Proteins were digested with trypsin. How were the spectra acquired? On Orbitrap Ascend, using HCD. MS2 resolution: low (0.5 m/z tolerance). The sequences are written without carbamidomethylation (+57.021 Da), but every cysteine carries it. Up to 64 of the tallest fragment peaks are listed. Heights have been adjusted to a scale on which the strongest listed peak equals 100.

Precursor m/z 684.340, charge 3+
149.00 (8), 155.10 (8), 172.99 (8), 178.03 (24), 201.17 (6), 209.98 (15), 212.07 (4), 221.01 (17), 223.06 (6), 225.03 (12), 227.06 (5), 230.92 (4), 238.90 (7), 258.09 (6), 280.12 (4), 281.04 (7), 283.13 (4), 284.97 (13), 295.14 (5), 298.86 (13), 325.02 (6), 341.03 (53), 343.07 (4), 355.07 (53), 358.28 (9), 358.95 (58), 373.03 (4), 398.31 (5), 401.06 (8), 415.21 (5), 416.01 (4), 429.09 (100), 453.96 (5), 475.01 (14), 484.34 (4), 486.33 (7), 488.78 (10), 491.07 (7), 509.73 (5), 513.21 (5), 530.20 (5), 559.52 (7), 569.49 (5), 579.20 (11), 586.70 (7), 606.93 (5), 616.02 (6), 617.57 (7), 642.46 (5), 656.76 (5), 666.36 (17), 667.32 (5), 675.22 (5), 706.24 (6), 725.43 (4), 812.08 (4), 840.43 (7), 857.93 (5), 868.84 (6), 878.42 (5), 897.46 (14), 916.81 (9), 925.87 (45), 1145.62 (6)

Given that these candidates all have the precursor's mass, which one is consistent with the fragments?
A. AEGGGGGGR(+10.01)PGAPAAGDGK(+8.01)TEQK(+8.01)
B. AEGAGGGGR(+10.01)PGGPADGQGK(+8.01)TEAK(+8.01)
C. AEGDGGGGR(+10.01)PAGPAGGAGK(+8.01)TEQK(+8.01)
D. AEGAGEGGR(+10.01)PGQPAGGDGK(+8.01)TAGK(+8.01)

Select A (AEGGGGGGR(+10.01)PGAPAAGDGK(+8.01)TEQK(+8.01)).

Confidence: near certain
Peak assignments: b6 (429.09), b9^2 (355.07), y21^2 (925.87), y20^2 (897.46), a6 (401.06), y1 (155.10), a2 (172.99), y18^2 (840.43), b7 (486.33), y11^2 (559.52), b2 (201.17), b16^2 (616.02), b3 (258.09), y8 (878.42), y4 (513.21), y2 (283.13)